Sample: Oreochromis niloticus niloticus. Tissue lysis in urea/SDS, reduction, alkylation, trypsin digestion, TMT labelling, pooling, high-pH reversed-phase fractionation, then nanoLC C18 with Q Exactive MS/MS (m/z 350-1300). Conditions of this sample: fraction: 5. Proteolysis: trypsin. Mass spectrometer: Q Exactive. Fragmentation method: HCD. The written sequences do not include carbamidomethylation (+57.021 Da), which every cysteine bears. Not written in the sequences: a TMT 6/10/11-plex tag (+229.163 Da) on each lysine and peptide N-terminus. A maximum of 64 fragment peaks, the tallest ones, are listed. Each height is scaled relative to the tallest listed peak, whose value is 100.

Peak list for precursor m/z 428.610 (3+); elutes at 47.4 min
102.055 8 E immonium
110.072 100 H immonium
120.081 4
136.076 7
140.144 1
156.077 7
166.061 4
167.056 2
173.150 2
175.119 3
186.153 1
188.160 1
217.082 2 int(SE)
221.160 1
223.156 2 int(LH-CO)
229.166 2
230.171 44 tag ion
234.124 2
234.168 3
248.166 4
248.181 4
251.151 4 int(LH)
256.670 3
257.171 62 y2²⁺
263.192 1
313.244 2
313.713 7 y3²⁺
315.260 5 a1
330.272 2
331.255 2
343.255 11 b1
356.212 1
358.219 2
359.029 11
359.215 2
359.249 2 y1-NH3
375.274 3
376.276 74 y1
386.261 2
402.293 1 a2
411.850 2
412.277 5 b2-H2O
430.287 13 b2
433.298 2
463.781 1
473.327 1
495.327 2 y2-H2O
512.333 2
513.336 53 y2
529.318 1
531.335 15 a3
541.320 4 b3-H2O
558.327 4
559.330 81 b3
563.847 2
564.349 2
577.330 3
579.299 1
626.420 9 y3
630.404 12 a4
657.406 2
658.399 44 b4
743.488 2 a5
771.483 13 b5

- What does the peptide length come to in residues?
  Residues: 7.

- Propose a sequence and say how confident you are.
  LSEVLHK, probability 99%

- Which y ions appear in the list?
  y1, y2 and y3.

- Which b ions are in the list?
  b1, b2, b3, b4 and b5.